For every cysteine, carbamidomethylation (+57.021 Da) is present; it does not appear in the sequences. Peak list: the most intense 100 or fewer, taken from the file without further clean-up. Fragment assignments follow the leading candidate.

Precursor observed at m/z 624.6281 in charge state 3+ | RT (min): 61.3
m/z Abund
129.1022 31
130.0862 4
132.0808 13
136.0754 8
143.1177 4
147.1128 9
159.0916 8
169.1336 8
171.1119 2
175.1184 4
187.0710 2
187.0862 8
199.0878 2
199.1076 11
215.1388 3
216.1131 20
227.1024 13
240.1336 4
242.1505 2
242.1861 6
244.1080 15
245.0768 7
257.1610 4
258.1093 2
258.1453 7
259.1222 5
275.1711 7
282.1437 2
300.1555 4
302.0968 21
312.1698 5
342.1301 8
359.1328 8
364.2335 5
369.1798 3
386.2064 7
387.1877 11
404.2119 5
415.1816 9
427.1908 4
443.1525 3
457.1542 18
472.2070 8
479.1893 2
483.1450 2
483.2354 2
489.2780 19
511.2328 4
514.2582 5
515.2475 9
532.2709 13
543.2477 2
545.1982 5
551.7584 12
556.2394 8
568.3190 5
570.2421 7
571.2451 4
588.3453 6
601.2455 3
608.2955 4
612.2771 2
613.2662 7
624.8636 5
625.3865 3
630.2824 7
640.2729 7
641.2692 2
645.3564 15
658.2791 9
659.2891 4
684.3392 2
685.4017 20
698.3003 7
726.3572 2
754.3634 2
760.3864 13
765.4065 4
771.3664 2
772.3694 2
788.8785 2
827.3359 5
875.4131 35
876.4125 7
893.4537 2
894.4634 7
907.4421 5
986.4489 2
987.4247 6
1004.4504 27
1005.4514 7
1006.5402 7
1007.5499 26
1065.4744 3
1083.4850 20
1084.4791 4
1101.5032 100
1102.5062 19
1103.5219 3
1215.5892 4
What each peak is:
- y1 +K, 147.1128
- y2 +Q, 275.1711
- y3 +E, 404.2119
- y4 +Q, 532.2709
- y5 +I, 645.3564
- y6 +D, 760.3864
- y7 +D, 875.4131
- y8 +E, 1004.4504
- y9 +P, 1101.5032
- b2 +GW, 244.1080
- b3 +D, 359.1328
- b5 +EG, 545.1982
- b6 +I, 658.2791
- b7 +L, 771.3664
- y1-H2O, 129.1022
- y1-NH3, 130.0862
- y2-H2O, 257.1610
- y2-NH3, 258.1453
- y3-H2O, 386.2064
- y3-NH3, 387.1877
- y4-H2O, 514.2582
- y4-NH3, 515.2475
- y8-H2O, 986.4489
- y8-NH3, 987.4247
- y9-H2O, 1083.4850
- y12-NH3 2+, 684.3392
- b6-H2O, 640.2729
- a2, 216.1131
- int. GI-CO, 143.1177
- int. GI, 171.1119
- int. EG, 187.0710
- int. PE-CO, 199.1076
- int. PE, 227.1024
- int. IQ, 242.1505
- int. DE, 245.0768
- int. QE, 258.1093
- int. EGI-H2O, 282.1437
- int. EGI, 300.1555
- int. DEG, 302.0968
- int. PED, 342.1301
- int. DEGI, 415.1816
- int. PEDD, 457.1542
- int. DDIQ, 472.2070
- int. PEDDI, 570.2421
- int. PEDDIQ, 698.3003
- imm(W), 159.0916
- int. PEDDI isotope, 571.2451
- b7 isotope, 772.3694
- y7 isotope, 876.4125
- y8 isotope, 1005.4514
- y9-H2O isotope, 1084.4791
- y9 isotope, 1102.5062
Assignment: GWDEGILPEDDIQEQK
How sure: very high, 99%
Not ruled out: n/a
Mods: none | Backbone bonds with an ion: 13 of 15 | Protein match: Proteasome subunit alpha type (SMACR_06755, A0A8S8ZT95) | Organism: Sordaria macrospora | Observed mass: 1870.862 Da | Order not shown by the fragments: G1-W2, E4-G5

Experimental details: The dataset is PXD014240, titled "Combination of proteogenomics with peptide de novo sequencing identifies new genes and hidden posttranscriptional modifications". The sample under study is from Sordaria macrospora. Experimental condition: strain: R19027 (wild type); genotype: wild type; genome: PRJNA391581; material: mycelium; time: 7 days; medium: BMM liquid medium; method: trypsin digestion, pH 8. Protease for the digest: trypsin.